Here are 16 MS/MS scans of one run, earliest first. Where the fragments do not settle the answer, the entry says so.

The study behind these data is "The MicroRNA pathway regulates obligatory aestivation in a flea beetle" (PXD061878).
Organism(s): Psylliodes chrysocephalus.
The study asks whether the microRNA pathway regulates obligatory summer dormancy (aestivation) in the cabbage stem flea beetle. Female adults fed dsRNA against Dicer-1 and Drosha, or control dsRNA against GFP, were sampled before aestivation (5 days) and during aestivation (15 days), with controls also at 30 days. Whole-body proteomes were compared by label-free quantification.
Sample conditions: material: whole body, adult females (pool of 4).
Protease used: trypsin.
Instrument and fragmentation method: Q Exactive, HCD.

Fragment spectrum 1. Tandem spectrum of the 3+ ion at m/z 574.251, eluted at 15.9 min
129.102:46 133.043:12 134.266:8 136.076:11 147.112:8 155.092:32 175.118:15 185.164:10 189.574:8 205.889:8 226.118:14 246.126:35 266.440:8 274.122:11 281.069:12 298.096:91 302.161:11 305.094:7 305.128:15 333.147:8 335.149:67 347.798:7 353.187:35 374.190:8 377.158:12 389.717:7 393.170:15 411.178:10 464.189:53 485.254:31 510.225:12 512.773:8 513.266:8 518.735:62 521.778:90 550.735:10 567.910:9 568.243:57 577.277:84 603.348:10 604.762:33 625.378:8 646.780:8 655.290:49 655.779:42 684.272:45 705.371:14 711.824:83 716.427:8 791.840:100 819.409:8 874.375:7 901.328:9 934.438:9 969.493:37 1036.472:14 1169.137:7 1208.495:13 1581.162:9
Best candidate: HC[Carbamidomethyl]LTGDC[Carbamidomethyl]GNKLEC[Carbamidomethyl]R via the M+1 peak (0.99)
Marked peaks:
791.84	y13^2+
298.10	b2
577.28	y4
711.82	y12^2+
335.15	y2
518.74	y8^2+
568.24	precursor-NH3^3+
464.19	y3
655.29	y11^2+
684.27	b6
246.13	int C[Carbamidomethyl]L-CO
353.19	y5^2+
604.76	y10^2+
175.12	y1
393.17	b3-H2O
705.37	y5
1036.47	y8
1208.50	y10
510.23	y8-NH3^2+
133.04	C(cam) immonium
274.12	int C[Carbamidomethyl]L
411.18	b3
567.91	precursor-H2O^3+
901.33	b8
819.41	y6
646.78	y11-NH3^2+

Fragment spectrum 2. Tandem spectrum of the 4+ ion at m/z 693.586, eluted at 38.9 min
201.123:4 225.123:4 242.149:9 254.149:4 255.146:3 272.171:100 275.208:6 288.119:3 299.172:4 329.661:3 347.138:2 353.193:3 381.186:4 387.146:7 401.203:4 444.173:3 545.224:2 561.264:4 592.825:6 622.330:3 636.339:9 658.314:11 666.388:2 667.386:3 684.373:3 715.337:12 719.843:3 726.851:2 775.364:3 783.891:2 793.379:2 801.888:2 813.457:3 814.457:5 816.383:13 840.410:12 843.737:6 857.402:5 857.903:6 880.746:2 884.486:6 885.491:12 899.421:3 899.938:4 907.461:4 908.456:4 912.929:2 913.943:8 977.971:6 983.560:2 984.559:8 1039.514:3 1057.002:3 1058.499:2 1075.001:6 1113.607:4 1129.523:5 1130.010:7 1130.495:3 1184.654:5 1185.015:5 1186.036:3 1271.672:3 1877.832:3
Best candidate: IQGVSHPEADRFDINFQTGPSSDPR via the M+1 peak (0.90)
Marked peaks:
272.17	y2
816.38	y8
840.41	b15^2+
715.34	y7
658.31	y6
242.15	b2
913.94	b16^2+
977.97	b17^2+
843.74	y23^3+
1075.00	y19^2+
225.12	b2-NH3
381.19	int GVSH
299.17	b3
561.26	y5
329.66	y6^2+
622.33	b6
255.15	y2-NH3
1057.00	b19^2+
726.85	b13^2+

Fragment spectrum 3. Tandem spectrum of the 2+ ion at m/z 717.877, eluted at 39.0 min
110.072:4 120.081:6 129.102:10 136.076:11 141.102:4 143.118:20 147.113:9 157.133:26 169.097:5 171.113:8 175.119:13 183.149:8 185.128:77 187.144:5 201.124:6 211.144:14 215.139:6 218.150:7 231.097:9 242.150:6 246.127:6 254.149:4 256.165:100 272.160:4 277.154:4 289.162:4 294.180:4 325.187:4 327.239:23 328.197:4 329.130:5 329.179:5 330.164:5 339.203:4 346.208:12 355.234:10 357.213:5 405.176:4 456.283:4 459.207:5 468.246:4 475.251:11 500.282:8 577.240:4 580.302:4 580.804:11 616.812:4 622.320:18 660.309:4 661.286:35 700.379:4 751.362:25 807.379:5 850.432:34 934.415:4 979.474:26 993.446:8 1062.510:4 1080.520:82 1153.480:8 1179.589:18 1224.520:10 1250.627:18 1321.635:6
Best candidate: LAAVTEVEFEQAK (0.99)
Marked peaks:
256.17	b3
1080.52	y9
185.13	b2
850.43	y7
157.13	a2
979.47	y8
751.36	y6
327.24	a4
143.12	int AV-CO
622.32	y5
1250.63	y11
1179.59	y10
346.21	y3
475.25	y4
129.10	y1-H2O
355.23	b4
231.10	int TE
147.11	y1
171.11	int AV
218.15	y2
201.12	y2-NH3
120.08	F immonium
242.15	int AAV
329.18	y3-NH3
459.21	int TEVE
330.16	int VTE
272.16	int AVT
328.20	y3-H2O
616.81	y11-H2O^2+
254.15	int AVT-H2O
456.28	b5
1062.51	y9-H2O
405.18	int FEQ

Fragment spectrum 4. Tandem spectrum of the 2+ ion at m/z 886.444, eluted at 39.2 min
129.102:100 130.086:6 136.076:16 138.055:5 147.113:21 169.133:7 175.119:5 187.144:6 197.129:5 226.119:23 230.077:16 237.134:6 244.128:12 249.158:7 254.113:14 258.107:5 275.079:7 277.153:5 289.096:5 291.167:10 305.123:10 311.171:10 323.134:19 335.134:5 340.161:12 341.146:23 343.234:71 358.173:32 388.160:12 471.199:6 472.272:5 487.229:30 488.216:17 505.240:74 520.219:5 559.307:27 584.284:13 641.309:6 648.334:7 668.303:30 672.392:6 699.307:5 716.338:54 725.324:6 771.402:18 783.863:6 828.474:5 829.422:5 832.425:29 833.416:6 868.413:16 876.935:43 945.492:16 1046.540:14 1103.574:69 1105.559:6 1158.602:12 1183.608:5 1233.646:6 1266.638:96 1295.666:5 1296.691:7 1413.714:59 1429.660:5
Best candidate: NDKFYGTLC[Carbamidomethyl]ISEPVK via the M+1 peak (0.99)
Marked peaks:
129.10	y1-H2O
1266.64	y11
505.24	b4
343.23	y3
1103.57	y10
1413.71	y12
876.94	precursor-H2O^2+
358.17	b3
668.30	b5
487.23	b4-H2O
832.43	y7
559.31	y5
341.15	b3-NH3
147.11	y1
771.40	y13^2+
488.22	b4-NH3
230.08	b2
136.08	Y immonium
244.13	int DK
340.16	b3-H2O
169.13	int PV-CO
672.39	y6
130.09	y1-NH3
725.32	b6
197.13	int PV
472.27	y4

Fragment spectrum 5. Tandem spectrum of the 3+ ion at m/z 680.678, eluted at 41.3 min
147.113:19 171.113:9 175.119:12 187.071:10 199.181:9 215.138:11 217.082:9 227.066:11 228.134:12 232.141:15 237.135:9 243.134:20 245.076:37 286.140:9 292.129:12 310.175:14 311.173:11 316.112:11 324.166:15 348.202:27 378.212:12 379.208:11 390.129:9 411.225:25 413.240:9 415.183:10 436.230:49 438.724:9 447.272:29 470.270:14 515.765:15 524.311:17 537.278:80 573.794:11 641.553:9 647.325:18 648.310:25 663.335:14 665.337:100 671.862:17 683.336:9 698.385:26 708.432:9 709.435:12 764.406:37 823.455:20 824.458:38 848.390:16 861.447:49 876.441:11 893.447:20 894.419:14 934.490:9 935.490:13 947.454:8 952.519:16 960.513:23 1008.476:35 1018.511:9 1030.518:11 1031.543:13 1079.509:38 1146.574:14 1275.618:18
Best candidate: VKDQGGLYVADEVQTGFGR via the M+1 peak (0.99)
Marked peaks:
665.34	y6
537.28	y5
861.45	b8
436.23	y4
1079.51	y10
245.08	int DE
764.41	y7
1008.48	y9
698.39	b7
648.31	y6-NH3
960.51	b9
893.45	y8
1275.62	b12
647.33	y6-H2O
232.14	y2
324.17	y6-H2O^2+
1146.57	b11
1031.54	b10
228.13	int VQ
175.12	y1
379.21	y3
316.11	int ADE
227.07	int DE-H2O
573.79	b11^2+
415.18	int VADE
187.07	int AD
286.14	int VAD
217.08	int DE-CO
171.11	int GL

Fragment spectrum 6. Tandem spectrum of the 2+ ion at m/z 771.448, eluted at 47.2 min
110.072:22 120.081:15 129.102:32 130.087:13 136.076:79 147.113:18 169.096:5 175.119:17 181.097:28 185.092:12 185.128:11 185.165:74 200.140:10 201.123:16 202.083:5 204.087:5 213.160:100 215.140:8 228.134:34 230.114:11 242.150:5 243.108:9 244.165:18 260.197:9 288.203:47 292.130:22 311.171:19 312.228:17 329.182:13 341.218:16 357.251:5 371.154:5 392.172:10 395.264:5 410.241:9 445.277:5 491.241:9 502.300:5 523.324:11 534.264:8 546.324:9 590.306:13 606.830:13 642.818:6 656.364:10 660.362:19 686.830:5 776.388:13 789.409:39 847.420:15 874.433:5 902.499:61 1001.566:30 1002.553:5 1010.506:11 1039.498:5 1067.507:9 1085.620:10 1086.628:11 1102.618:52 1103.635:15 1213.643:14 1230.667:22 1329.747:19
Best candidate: VIVQTVIENTGGALK (0.99)
Marked peaks:
213.16	b2
185.17	a2
902.50	y9
1102.62	y11
789.41	y8
228.13	int VQ
129.10	y1-H2O
1001.57	y10
1230.67	y12
660.36	y7
1329.75	y13
311.17	int VQT-H2O
147.11	y1
312.23	b3
201.12	int TV
341.22	int IVQ
1213.64	y12-NH3
606.83	y12-H2O^2+
329.18	int VQT
130.09	y1-NH3
230.11	int QT
523.32	b5-H2O
185.13	int AL
200.14	int VQ-CO
656.36	y13-H2O^2+
546.32	y6
260.20	y2
445.28	y5
242.15	int GAL

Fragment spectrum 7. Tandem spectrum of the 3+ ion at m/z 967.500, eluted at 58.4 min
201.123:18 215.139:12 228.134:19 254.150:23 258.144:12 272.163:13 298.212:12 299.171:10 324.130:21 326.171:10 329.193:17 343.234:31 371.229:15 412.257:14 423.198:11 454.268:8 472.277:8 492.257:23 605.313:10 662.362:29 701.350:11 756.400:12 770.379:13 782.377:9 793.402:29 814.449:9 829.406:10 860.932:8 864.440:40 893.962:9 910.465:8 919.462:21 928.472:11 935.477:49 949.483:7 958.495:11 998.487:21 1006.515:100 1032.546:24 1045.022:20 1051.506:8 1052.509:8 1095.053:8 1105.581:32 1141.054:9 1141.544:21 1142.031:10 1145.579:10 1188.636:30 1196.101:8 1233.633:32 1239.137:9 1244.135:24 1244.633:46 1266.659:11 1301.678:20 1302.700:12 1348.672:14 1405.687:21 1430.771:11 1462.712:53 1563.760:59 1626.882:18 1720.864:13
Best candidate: LAINPTTVSSQ[Deamidated]C[Carbamidomethyl]PVELGVLYTNHGTVK via the M+1 peak (0.90)
Marked peaks:
1244.63	y23^2+
1188.64	y11
1032.55	y9
919.46	y8
1626.88	y15
412.26	b4
298.21	b3
756.40	y7
958.50	y17^2+
1430.77	y13
1145.58	y21^2+
893.96	y16^2+
1095.05	y20^2+
1196.10	y22^2+
949.48	y17-H2O^2+

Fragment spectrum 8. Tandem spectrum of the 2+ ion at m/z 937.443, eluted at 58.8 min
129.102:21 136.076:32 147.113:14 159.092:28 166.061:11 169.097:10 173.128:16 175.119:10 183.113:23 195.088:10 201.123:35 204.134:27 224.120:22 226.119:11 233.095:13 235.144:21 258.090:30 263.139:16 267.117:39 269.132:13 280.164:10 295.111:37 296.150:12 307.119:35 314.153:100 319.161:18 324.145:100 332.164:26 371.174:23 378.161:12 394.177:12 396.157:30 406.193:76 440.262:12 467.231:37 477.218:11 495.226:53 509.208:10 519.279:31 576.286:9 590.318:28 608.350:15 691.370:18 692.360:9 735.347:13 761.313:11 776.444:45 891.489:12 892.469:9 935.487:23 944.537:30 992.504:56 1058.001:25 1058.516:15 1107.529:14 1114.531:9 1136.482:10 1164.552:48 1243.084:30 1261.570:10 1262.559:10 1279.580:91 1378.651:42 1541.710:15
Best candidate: VTMYVDGDGPFTAISDGK via the M+1 peak (0.99)
Marked peaks:
314.15	b3-H2O
1279.58	y13
406.19	y4
992.50	y10
495.23	b4
1164.55	y12
1378.65	y14
267.12	int MY-CO
295.11	int MY
467.23	a4
201.12	b2
136.08	Y immonium
519.28	y5
396.16	int TMY
590.32	y6
204.13	y2
332.16	b3
183.11	b2-H2O
935.49	y9
129.10	y1-H2O
235.14	int YV-CO
319.16	y3
263.14	int YV
173.13	a2
1541.71	y15
1107.53	y11
147.11	y1
233.10	int TM
394.18	int MYV
477.22	b4-H2O
509.21	int MYVD
1262.56	y13-NH3
1261.57	y13-H2O
576.29	b5-H2O

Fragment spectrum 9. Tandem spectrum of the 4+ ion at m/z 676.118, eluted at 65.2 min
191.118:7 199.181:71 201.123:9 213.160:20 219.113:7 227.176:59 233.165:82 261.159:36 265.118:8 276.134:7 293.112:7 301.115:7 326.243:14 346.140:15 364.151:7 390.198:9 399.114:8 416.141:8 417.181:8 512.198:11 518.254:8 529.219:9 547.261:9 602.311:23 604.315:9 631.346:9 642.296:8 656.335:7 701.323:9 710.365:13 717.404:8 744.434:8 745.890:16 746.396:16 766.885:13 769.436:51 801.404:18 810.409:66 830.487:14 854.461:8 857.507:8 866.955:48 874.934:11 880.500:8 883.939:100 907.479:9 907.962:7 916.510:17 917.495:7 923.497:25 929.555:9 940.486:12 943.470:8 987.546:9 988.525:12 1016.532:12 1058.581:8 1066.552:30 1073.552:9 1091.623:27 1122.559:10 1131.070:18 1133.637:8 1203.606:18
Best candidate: ILVLDNGEIIEFDHPHLLLQNEK via the M+2 peak (0.99)
Marked peaks:
199.18	a2
810.41	y13^2+
227.18	b2
866.96	y14^2+
1091.62	y9
923.50	y15^2+
1131.07	y19^2+
801.40	y13-H2O^2+
746.40	y12^2+ M+1
745.89	y12^2+
326.24	b3
1016.53	y17^2+
1122.56	y19-NH3^2+
631.35	y5
390.20	y3
1073.55	y18^2+
416.14	int DNGE
854.46	b8
744.43	y6
518.25	y4
857.51	y7
301.12	int NGE

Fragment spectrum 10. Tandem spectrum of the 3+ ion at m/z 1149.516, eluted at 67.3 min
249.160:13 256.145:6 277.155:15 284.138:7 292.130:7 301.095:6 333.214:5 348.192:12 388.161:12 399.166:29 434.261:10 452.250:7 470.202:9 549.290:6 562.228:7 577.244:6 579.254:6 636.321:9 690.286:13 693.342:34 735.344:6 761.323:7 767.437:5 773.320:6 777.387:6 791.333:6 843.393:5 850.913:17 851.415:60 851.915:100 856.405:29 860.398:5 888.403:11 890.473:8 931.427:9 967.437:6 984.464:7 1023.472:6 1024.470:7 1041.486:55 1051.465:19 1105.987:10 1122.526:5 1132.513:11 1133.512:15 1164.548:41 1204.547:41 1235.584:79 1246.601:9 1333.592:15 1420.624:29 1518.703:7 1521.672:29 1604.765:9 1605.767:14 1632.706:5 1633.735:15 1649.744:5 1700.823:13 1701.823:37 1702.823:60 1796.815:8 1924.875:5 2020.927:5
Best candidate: SNWLSYHYIAPWDYQTSEYGQYGSDTVSK via the M+1 peak (0.99)
Marked peaks:
1235.58	b10
1041.49	y10
1164.55	b9
1204.55	y11
693.34	y7
399.17	int PWD
856.41	y8
1420.62	y13
1521.67	y14
1051.47	b8
277.16	int YI
1633.74	b13
1333.59	y12
690.29	int PWDYQ
249.16	int YI-CO
388.16	b3
348.19	int YIA
888.40	b7
434.26	y4
1105.99	y19^2+
636.32	y6
470.20	int APWD
1796.82	b14
284.14	int PW
984.46	y9
292.13	int YQ
562.23	int PWDY
1024.47	y10-H2O M+1
791.33	int PWDYQT
549.29	y5
967.44	y9-NH3
1023.47	y10-H2O
256.15	int PW-CO
333.21	y3
1649.74	y15
1632.71	y15-NH3
1924.88	b15

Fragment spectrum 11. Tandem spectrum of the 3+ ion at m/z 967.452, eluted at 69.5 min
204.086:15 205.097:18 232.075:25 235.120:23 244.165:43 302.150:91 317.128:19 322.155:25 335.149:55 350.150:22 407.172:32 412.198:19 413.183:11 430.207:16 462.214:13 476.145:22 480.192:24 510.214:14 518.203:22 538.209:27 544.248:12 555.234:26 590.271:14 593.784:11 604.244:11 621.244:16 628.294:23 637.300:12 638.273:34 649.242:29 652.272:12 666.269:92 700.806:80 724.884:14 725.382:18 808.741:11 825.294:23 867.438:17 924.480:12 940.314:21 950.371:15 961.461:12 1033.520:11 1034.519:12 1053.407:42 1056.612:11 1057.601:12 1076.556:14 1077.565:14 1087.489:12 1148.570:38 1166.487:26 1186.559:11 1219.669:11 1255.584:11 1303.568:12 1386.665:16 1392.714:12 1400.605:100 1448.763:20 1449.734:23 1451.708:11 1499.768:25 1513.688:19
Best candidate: AC[Carbamidomethyl]EDKPLC[Carbamidomethyl]IVSILPHILDC[Carbamidomethyl]QSDC[Carbamidomethyl]R via the M+1 peak (0.90)
Marked peaks:
1400.61	y11
700.81	y11^2+
335.15	y2
1053.41	y8
1148.57	y19^2+
1166.49	y9
1499.77	b13
232.08	b2
628.29	b11-H2O^2+
235.12	int PH
825.29	y6
476.15	b4
518.20	y8-H2O^2+
940.31	y7
1513.69	y12
867.44	b15^2+
1386.67	b12
652.27	y10^2+
637.30	b11^2+
1087.49	b9
544.25	b9^2+
1186.56	b10
1255.58	b11-H2O
604.24	b5
593.78	b10^2+

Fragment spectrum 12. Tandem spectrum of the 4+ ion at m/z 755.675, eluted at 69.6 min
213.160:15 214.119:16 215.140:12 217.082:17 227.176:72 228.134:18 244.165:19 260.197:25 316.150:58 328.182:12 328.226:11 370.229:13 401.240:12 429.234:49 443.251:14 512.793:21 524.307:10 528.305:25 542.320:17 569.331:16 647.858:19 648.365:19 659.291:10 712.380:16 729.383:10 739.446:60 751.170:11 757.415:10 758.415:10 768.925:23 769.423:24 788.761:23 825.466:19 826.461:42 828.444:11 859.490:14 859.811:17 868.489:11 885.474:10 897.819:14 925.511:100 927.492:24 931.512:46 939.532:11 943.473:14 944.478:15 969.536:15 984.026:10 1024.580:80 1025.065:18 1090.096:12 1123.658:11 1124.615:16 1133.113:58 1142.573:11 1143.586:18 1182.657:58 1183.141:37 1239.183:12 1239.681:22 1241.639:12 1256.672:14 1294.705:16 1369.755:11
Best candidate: LLTDVLVSEGDKVILEGNVVGEPRPEIK via the M+1 peak (0.99)
Marked peaks:
925.51	y8
1024.58	y9
227.18	b2
739.45	y6
316.15	int TDV
1182.66	y22^2+
1133.11	y21^2+
429.23	int LTDV
931.51	y26^3+
826.46	y23^3+
260.20	y2
769.42	y14^2+ M+1
788.76	y22^3+
768.93	y14^2+
1239.68	y23^2+ M+1
512.79	y9^2+
648.37	y12^2+ M+1
647.86	y12^2+
825.47	y15^2+
1025.07	y19^2+
217.08	int TD
542.32	b5
1294.71	y12
214.12	int NV
712.38	y13^2+
213.16	int VL
859.49	y24^3+
443.25	b4
897.82	y25^3+
370.23	y6^2+
1239.18	y23^2+
215.14	int LT
1369.76	b13
868.49	y7
1123.66	y10
751.17	precursor-NH3^4+
328.23	b3
524.31	b5-H2O

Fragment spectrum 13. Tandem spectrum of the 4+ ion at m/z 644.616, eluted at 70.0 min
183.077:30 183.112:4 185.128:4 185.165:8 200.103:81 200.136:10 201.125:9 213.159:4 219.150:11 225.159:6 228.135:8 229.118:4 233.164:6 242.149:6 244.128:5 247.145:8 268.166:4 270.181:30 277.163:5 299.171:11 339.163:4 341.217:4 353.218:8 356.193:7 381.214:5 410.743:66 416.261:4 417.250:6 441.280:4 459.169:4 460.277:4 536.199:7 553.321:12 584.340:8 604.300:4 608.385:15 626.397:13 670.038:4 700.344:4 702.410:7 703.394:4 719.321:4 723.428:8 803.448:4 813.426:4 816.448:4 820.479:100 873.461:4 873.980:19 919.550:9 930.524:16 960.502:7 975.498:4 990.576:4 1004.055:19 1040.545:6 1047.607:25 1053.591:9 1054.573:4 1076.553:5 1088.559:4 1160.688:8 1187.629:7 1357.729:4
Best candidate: AQVGIVFLDEVDKIGAVPGIHQLR via the M+1 peak (0.99)
Marked peaks:
820.48	y7
200.10	b2
410.74	y7^2+
270.18	int VGI
183.08	b2-NH3
1047.61	y10
1004.06	y18^2+
873.98	y16^2+
930.52	y17^2+
553.32	y4
219.15	int VF-CO
299.17	b3
201.13	int LD-CO
919.55	y8
1053.59	y19^2+
1160.69	y11
247.15	int VF
723.43	y6
228.14	int QV
185.17	int IV-CO
356.19	b4
702.41	y13^2+
417.25	int GIVF
242.15	int QL
277.16	y4^2+
244.13	int DK
803.45	y7-NH3
268.17	int AVP
213.16	int IV
460.28	y8^2+
339.16	b4-NH3
416.26	y3
990.58	y9
341.22	int IGAV
459.17	int DEVD
229.12	int LD

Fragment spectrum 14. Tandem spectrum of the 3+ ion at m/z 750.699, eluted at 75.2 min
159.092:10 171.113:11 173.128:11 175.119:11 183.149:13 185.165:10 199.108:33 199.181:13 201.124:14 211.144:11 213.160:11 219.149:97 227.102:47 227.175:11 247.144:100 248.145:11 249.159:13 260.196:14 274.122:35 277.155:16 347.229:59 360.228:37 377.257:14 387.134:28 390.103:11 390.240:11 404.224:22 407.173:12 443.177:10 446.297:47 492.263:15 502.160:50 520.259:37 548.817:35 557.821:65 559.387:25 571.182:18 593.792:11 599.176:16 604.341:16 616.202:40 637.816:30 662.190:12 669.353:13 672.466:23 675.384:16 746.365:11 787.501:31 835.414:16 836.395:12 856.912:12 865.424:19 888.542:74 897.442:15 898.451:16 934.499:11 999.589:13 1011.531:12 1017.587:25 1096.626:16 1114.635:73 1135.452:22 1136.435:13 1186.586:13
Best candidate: FVLC[Carbamidomethyl]PEC[Carbamidomethyl]DNPETDLIVSLK via the M+1 peak (0.99)
Marked peaks:
247.14	b2
219.15	a2
888.54	y8
1114.64	y10
557.82	y10^2+
347.23	y3
502.16	int PEC[Carbamidomethyl]D
227.10	int PE
446.30	y4
616.20	int PEC[Carbamidomethyl]DN
360.23	b3
520.26	b4
274.12	int LC[Carbamidomethyl]
548.82	y10-H2O^2+
199.11	int PE-CO
787.50	y7
387.13	int C[Carbamidomethyl]PE
559.39	y5
1017.59	y9
672.47	y6
1135.45	b9
865.42	y15^2+
1096.63	y10-H2O
492.26	a4
201.12	int SL
260.20	y2
199.18	int LI-CO
856.91	y15-NH3^2+
173.13	int SL-CO
213.16	int VL
227.18	int LI
185.17	int VL-CO
443.18	int PETD

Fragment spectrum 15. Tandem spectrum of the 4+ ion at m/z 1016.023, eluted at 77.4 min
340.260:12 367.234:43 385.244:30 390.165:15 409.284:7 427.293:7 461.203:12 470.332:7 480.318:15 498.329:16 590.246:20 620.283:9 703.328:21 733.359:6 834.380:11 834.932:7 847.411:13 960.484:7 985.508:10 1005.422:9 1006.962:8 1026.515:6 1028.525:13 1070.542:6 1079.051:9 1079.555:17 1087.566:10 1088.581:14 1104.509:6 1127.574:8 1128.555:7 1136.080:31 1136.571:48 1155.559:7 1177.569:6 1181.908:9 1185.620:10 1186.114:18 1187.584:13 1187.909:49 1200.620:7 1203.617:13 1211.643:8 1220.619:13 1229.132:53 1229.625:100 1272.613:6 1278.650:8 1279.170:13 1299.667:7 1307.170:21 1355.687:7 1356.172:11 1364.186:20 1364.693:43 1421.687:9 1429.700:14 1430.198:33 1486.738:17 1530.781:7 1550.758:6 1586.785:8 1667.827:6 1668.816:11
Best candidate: LLISAPEYAELMNGVSVNTSSTLHVLDDKLNLNC[Carbamidomethyl]AQK via the M+3 peak (0.50); else LLISAPEYAELMN[Deamidated]GVSVNTSSTLHVLDDKLNLNC[Carbamidomethyl]AQK via the M+2 peak (0.50)
Deamidation and a 13C precursor both add about 1 Da.
Marked peaks for the first candidate:
1229.63	y22^2+ M+1
1229.13	y22^2+
1187.91	y32^3+ M+1
1364.69	y25^2+ M+1
1430.20	y26^2+ M+1
1136.08	y20^2+
385.24	int LISA
1307.17	y24^2+
703.33	int PEYAEL
1364.19	y25^2+
590.25	int PEYAE
1186.11	y21^2+ M+1
1079.56	y19^2+ M+1
498.33	b5
480.32	b5-H2O
390.17	int PEY
1429.70	y26^2+
1088.58	y9
1220.62	y22-NH3^2+
1203.62	y10
1187.58	y32^3+
1028.53	y18^2+
847.41	y7
461.20	int APEY
340.26	b3
1185.62	y21^2+
1087.57	b10
620.28	y5
1079.05	y19^2+
1127.57	y20-NH3^2+
1278.65	y23^2+
409.28	b4-H2O
427.29	b4
1355.69	y25-NH3^2+
470.33	a5
960.48	y8
1530.78	y13
1550.76	y28^2+
1070.54	y19-NH3^2+
733.36	y6
1667.83	y14

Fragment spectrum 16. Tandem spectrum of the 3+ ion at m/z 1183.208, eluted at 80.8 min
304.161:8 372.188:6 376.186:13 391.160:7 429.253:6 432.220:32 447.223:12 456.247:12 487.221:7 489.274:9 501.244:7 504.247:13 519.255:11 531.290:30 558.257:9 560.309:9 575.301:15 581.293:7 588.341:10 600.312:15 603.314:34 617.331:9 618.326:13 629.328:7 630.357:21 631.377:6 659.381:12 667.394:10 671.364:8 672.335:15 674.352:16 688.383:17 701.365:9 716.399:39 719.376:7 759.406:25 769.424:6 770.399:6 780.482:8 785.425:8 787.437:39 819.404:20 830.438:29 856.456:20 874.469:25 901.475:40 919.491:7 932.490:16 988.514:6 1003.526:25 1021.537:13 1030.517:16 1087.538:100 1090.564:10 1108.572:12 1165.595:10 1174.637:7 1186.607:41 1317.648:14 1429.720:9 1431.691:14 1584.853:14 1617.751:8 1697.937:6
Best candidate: ATGAAFVTSLSNMEGDETFDANMVGEAAEVVQER via the M+1 peak (0.98)
Marked peaks:
1087.54	y10
1186.61	y11
901.48	y8
432.22	y3
531.29	y4
830.44	y7
759.41	y6
630.36	y5
1030.52	y9
600.31	b7-H2O
1431.69	y13
1317.65	y12
618.33	b7
456.25	int EVVQ
519.26	b6
701.37	b8-H2O
304.16	y2
1617.75	y15
719.38	b8
501.24	b6-H2O
919.49	b10
988.51	b11-H2O
372.19	b5